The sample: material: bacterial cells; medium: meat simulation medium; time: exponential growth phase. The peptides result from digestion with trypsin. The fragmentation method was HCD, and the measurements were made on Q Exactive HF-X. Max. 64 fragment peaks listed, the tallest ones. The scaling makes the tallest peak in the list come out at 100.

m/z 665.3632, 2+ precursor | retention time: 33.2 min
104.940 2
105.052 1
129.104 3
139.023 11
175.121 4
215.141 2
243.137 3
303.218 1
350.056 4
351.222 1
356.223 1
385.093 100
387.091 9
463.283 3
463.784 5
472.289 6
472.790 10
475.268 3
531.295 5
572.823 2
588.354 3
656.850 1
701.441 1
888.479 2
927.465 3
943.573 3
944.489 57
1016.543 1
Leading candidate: ANKQELVDS(fo)VAK [0.25]; ANKQELVDSVAK(fo) [0.10]; other [0.65]
The fragments leave the site open.
Neutral mass: 1328.712 Da
Peak identities, taking the likeliest candidate: y10 2+ = 572.823, p-NH3 2+ = 656.850, y8 = 888.479, y9 = 1016.543